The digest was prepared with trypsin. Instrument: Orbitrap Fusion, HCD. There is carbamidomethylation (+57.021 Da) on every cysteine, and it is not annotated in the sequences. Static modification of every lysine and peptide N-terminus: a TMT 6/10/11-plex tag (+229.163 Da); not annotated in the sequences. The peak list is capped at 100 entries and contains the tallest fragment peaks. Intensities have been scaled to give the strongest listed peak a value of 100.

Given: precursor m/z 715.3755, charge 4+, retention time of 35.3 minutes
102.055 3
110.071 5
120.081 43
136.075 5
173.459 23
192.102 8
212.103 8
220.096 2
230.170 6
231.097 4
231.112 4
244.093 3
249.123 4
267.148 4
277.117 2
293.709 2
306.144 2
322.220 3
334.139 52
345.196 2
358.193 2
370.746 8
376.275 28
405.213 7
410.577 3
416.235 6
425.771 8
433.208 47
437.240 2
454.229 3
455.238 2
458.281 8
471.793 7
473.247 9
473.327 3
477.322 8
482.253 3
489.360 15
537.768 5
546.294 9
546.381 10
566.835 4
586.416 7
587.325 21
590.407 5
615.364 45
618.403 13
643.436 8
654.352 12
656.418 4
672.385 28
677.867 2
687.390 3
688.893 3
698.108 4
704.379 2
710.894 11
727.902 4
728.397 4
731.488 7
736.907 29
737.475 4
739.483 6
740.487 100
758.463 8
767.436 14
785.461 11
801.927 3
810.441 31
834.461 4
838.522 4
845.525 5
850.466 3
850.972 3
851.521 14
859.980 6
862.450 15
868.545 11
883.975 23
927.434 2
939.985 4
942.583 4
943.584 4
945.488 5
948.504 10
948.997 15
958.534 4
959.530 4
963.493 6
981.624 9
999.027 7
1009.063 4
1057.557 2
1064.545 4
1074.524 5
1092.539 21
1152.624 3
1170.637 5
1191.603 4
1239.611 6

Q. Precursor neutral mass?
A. Taking the proton mass 1.00728 off the m/z and then multiplying by 4 gives 2857.473 Da.

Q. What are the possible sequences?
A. DIEQFTEFFENPAFRPDGLK (0.98)

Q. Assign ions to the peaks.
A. 102.055 is imm(E); 120.081 is imm(F); 230.170 is intact tag; 345.196 is b1+; 376.275 is y1+; 410.577 is y9+++; 458.281 is b2+; 489.360 is y2+; 546.381 is y3+; 566.835 is y8++; 587.325 is b3+; 615.364 is y9++; 672.385 is y10++; 727.902 is y11-H2O++; 728.397 is y11-NH3++; 736.907 is y11++; 758.463 is y5+; 801.927 is y12-NH3++; 810.441 is y12++; 834.461 is a5+; 862.450 is b5+; 883.975 is y13++; 939.985 is y14-NH3++; 945.488 is b6-H2O+; 948.504 is y14++; 963.493 is b6+; 999.027 is y15++; 1064.545 is a7+; 1074.524 is b7-H2O+; 1092.539 is b7+; 1239.611 is b8+
Likely also present: ELLAEYQDLTFLTK/3 at m/z 714.74, with 477.322 is y2+; 590.407 is y3+; 656.418 is b4+; 737.475 is y4+; 785.461 is b5+; 838.522 is y5+; 1191.603 is b8+